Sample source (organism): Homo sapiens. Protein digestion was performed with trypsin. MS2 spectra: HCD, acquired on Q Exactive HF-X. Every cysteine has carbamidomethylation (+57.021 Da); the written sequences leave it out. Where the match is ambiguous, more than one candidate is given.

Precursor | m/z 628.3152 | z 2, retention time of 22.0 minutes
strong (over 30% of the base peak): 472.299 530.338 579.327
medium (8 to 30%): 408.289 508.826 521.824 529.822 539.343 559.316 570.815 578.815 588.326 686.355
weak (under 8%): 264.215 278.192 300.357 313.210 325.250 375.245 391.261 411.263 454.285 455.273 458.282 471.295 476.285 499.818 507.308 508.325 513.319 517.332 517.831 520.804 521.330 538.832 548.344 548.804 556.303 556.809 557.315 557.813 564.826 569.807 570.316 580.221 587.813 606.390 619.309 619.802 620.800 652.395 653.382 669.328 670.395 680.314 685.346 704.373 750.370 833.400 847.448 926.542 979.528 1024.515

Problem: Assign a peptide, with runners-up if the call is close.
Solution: R(+6)R(+6)T(ph)PT(ph)PPPR(+6)
Posterior probability: 0.99
Also possible: none close

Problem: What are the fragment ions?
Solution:
- 278.19: y2 +PR(+6)
- 375.25: y3 +P
- 472.30: y4 +P
- 750.37: y6 +PT(ph)
- 325.25: b2 +R(+6)R(+6)
- 454.29: y4-H2O
- 455.27: y4-NH3
- 833.40: y7-H3PO4
- 408.29: b3-H3PO4
- 686.36: b5-H3PO4
- 579.33: parent-H3PO4^2+
- 619.31: parent-H2O^2+
- 619.80: parent-NH3^2+

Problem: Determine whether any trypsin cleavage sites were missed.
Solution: Zero missed sites.

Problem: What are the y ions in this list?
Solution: y2, y3, y4 and y6.

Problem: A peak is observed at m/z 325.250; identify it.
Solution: m/z 325.250 is b2: the first 2 residues (RR), charge 1+.

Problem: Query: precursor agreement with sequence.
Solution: The calculated value is m/z 628.3140, and the resulting error is +2.0 ppm.